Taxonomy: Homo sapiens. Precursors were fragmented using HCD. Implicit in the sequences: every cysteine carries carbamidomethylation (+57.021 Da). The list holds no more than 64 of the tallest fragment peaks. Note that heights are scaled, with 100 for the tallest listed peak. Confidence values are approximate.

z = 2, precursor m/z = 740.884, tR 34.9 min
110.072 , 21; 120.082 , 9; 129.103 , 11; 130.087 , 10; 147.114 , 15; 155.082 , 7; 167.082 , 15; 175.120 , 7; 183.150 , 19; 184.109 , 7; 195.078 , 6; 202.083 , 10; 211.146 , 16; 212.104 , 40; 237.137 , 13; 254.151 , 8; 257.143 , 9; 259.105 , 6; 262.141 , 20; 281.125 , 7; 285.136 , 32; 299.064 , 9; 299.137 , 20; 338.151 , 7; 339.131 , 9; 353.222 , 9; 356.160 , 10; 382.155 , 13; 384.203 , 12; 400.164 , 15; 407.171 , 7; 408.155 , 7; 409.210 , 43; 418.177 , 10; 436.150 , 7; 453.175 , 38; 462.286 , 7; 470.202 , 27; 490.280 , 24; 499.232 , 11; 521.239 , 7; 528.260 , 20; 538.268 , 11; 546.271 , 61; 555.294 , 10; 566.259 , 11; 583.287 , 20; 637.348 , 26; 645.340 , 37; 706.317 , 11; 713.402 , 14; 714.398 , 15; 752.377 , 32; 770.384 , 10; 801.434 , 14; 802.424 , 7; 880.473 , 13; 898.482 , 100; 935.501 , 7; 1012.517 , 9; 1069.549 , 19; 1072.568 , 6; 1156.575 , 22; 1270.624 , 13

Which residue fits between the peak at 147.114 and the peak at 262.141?
The gap amounts to 115.027; the matching residue is aspartate (D) at residue mass 115.027.

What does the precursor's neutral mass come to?
In daltons, 1479.753, from (m/z − 1.00728) × 2.

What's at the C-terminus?
Lysine, K.

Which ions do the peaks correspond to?
147.11 = y1 +K, 262.14 = y2 +D, 409.21 = y3 +F, 546.27 = y4 +H, 645.34 = y5 +V, 801.43 = y7 +GV, 898.48 = y8 +P, 1069.55 = y10 +GN, 1156.58 = y11 +S, 1270.62 = y12 +N, 211.15 = b2 +LP, 583.29 = b6, 935.50 = b10, 1072.57 = b11 +H, 129.10 = y1-18, 130.09 = y1-17, 528.26 = y4-18, 880.47 = y8-18, 566.26 = b6-17, 183.15 = a2, 555.29 = a6, 155.08 = internal-PG, 184.11 = internal-PN-28, 202.08 = internal-NS, 212.10 = internal-PN, 237.14 = internal-VH, 254.15 = internal-PGV, 257.14 = internal-HF-28, 259.11 = internal-NSG, 281.13 = internal-PNS-18, 285.14 = internal-HF, 299.14 = internal-PNS, 353.22 = internal-PGVV, 356.16 = internal-PNSG, 384.20 = internal-VHF, 400.16 = internal-HFD, 470.20 = internal-PNSGN, 490.28 = internal-PGVVH, 499.23 = internal-VHFD, 637.35 = internal-PGVVHF, 110.07 = immonium H, 120.08 = immonium F

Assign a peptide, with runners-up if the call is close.
LPNSGNPGVVHFDK
How sure: almost certain, 99%
Not ruled out: none close